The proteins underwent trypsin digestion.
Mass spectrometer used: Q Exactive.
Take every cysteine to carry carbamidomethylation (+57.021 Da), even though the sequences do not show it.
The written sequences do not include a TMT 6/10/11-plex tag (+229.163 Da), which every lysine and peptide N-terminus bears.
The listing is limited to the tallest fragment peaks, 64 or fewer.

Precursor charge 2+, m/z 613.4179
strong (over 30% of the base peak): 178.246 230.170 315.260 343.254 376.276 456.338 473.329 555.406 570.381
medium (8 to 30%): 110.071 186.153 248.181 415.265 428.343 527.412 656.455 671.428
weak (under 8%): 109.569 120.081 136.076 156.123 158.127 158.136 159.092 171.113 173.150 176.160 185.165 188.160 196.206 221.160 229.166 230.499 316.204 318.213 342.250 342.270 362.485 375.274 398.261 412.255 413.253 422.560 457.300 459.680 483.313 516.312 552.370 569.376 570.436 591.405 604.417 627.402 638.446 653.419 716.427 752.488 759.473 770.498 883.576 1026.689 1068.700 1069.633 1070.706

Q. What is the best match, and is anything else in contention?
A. LLVTPPK
Conf.: 0.99

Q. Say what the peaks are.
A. {"230.170": "tag ion", "570.381": "y3", "343.254": "b1", "456.338": "b2", "376.276": "y1", "473.329": "y2", "555.406": "b3", "315.260": "a1", "671.428": "y4", "656.455": "b4", "428.343": "a2", "527.412": "a3", "638.446": "b4-H2O", "552.370": "y3-H2O", "883.576": "y6", "770.498": "y5", "653.419": "y4-H2O", "752.488": "y5-H2O", "604.417": "parent-H2O(2+)"}

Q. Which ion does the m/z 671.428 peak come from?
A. mz=671.428; ion=y4; description=the last 4 residues (TPPK), charge 1+

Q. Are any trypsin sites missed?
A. No missed sites.

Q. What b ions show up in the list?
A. b1, b2, b3 and b4.